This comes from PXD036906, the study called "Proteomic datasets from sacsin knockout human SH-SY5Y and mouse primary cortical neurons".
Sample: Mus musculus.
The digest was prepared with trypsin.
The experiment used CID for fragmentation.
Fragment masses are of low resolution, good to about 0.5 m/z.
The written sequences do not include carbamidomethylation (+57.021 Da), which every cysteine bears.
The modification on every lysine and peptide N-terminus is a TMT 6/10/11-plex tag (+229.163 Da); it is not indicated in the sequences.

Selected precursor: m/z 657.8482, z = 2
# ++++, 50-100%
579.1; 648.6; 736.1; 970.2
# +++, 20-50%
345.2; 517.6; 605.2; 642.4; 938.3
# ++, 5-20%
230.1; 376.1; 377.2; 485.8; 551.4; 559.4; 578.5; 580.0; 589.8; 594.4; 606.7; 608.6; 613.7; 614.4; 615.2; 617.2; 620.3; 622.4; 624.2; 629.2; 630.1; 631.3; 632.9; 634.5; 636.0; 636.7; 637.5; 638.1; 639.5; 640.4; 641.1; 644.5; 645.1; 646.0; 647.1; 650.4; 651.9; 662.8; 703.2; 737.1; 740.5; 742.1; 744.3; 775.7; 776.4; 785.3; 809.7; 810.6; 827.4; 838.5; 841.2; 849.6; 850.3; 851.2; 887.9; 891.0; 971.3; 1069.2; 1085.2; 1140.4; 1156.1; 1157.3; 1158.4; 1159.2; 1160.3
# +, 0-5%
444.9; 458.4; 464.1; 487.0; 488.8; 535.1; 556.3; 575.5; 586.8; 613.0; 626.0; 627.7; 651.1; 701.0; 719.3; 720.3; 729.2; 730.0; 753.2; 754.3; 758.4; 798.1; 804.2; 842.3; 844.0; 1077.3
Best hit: FSDYVEVAR [high]
Modifications: only the fixed ones; Calculated mass: 1313.6819 Da; Explained intensity: 40%; Bond coverage: 8 of 8; Species: Mus musculus; Neutral mass: 1313.682 Da
Fragment annotation:
ion	m/z
y(3)	345.2
b(1)	377.2
b(2)	464.1
b(3)	579.1
b(3)+i	580.0
p-18^2	648.6
y(6)	736.1
y(6)+i	737.1
b(4)	742.1
b(5)	841.2
b(5)+i	842.3
y(8)	938.3
b(6)	970.2
b(6)+i	971.3
b(7)	1069.2
b(8)	1140.4